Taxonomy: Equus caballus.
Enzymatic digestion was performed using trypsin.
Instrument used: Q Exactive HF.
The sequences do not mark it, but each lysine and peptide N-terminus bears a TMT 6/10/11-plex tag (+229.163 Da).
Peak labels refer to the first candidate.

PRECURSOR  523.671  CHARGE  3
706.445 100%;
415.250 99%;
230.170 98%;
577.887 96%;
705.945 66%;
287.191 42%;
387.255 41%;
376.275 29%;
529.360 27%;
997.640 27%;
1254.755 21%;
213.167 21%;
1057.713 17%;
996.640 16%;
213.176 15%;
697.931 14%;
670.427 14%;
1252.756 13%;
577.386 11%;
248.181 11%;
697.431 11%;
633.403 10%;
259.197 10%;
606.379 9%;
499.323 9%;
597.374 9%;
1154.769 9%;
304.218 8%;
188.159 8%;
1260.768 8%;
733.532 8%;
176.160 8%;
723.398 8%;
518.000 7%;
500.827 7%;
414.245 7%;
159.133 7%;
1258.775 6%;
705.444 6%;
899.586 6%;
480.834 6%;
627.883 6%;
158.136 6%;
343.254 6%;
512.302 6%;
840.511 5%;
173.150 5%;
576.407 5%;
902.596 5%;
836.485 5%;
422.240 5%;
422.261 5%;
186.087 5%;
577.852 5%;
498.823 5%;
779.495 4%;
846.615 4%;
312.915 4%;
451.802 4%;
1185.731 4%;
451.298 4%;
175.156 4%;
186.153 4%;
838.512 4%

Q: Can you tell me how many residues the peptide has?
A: Number of residues: 8.

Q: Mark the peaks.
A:
* 376.275 = y1+ +K
* 733.532 = y2+ +K
* 846.615 = y3+ +L
* 480.834 = y4++ +N
* 1057.713 = y5+ +P
* 529.360 = y5++
* 1154.769 = y6+ +P
* 577.887 = y6++
* 287.191 = b1+ +G
* 415.250 = b2+ +Q
* 512.302 = b3+ +P
* 723.398 = b5+ +PN
* 836.485 = b6+ +L
* 597.374 = b7++ +K
* 633.403 = y7-NH3++
* 259.197 = a1+
* 387.255 = a2+
* 518.000 = precursor-NH3+++
* 422.240 = internal PPNL
* 779.495 = internal PPNLK
* 230.170 = tag ion

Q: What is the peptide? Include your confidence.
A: GQPPNLKK
Reliability: confident

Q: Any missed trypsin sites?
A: The count is 1, after K7.

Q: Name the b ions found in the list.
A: b1, b2, b3, b5, b6 and b7.

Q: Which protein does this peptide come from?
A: NADH:ubiquinone oxidoreductase subunit V3 (NDUFV3, A0A3Q2LSK6), residues 44 to 51.

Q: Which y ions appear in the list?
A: y1, y2, y3, y4, y5 and y6.